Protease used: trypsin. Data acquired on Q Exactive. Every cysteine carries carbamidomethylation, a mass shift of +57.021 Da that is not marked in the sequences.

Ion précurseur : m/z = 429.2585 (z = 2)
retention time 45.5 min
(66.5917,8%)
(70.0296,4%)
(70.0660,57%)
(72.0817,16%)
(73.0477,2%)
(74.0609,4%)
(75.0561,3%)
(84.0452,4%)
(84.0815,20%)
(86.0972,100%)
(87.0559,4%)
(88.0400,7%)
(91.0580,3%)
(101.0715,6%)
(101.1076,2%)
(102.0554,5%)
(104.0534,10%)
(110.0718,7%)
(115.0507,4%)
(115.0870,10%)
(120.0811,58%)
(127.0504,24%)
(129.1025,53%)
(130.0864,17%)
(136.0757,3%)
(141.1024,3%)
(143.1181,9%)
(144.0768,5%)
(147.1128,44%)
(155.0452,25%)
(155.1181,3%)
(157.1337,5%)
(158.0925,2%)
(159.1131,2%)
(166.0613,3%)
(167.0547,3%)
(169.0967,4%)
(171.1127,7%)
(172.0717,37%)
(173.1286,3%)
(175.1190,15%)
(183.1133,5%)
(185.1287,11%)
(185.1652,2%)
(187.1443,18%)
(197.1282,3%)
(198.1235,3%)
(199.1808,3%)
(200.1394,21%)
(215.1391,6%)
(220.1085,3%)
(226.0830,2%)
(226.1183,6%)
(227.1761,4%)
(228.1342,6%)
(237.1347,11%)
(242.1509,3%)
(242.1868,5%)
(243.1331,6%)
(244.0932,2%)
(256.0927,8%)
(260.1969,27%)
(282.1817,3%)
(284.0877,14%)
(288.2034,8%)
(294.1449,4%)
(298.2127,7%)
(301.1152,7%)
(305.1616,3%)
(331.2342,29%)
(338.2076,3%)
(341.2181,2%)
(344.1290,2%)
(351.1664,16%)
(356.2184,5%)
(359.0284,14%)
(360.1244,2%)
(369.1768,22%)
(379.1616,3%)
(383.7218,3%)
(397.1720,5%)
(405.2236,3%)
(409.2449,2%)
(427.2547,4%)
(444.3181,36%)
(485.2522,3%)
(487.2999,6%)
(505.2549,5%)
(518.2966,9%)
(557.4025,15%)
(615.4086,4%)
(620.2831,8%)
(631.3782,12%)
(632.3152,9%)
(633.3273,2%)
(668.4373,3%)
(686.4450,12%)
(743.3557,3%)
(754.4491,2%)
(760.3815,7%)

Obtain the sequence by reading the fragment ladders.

For the precursor at m/z 429.2585 in charge state 2+, the neutral mass is 856.502 Da.

Stepping through the y ions from the C-terminus, beginning from water plus a proton (19.018):
y1 147.1128: +128.0950 = K
y2 260.1969: +113.0841 = L/I
y3 331.2342: +71.0373 = A
y4 444.3181: +113.0839 = L/I
y5 557.4025: +113.0844 = L/I
y6 686.4450: +129.0425 = E
From the last y ion to the intact peptide (MH+): 171.06 = maybe G + N; order not shown

b ladder (N-terminus first), start = proton (1.007):
b2 172.0717: +171.0644 = maybe G + N; order not shown
b3 301.1152: +129.0435 = E

So far the sequence reads [171.0644 Da]ELLALK, with masses in place of the unread parts. L stands for leucine or isoleucine, which have the same mass.

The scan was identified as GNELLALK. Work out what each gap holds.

GN weighs 171.064, for the gap of 171.0644.
Calculated mass 856.502 Da; observed 856.502 Da.

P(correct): 0.99
Ion assignments: imm. L/I (86.0972); y1-H2O (129.1025); y1 (147.1128); b2 (172.0717); y4 (444.3181); y3 (331.2342); y2 (260.1969); b2-NH3 (155.0452); imm. K-NH3 (84.0815); y1-NH3 (130.0864); y5 (557.4025); b3-NH3 (284.0877); y6 (686.4450); internal LLA (298.2127); b3 (301.1152); a2 (144.0768); imm. E (102.0554); internal ELL (356.2184); y2-H2O (242.1868); b4-NH3 (397.1720); internal ELLA (427.2547); imm. E-H2O (84.0452); imm. N (87.0559); internal ELL-H2O (338.2076); y6-H2O (668.4373); imm. K (101.1076)